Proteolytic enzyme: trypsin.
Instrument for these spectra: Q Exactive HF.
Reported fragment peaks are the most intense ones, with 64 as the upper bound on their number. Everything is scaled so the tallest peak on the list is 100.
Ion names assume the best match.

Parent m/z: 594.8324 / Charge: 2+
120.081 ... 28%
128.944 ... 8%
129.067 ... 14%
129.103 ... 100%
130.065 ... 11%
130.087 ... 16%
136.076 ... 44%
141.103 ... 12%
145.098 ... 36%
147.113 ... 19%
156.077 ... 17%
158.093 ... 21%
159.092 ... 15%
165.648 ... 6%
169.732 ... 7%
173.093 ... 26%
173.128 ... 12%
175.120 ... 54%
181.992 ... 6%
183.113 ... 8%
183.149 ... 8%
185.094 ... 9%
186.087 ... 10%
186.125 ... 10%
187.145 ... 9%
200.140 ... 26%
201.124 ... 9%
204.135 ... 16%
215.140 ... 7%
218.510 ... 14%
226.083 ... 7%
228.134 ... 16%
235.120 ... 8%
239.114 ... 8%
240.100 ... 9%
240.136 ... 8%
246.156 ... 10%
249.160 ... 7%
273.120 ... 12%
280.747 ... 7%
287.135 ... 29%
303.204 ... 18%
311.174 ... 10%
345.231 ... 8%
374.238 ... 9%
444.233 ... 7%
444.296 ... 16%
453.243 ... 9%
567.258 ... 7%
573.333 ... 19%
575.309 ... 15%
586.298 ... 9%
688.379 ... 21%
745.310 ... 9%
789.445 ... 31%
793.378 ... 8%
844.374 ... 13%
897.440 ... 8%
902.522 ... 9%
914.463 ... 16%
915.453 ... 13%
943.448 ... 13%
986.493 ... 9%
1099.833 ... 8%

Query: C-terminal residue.
Residue: lysine (K).

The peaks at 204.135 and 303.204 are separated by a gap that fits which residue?
Gap: 99.069 | Match: valine (V) | Residue mass: 99.068

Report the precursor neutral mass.
1187.650 Da [(m/z − 1.00728) × 2].

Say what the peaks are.
129.103 [y1-H2O]; 145.098 [a2]; 789.445 [y8]; 287.135 [b3]; 173.093 [b2]; 147.113 [y1]; 303.204 [y3]; 204.135 [y2]; 130.087 [y1-NH3]; 228.134 [internal-AVG]; 575.309 [y6]; 273.120 [internal-SNA]; 186.125 [y2-H2O]; 902.522 [y9]; 374.238 [y4]

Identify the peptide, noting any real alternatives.
TANITISNAVGK
ID confidence: almost certain, 99%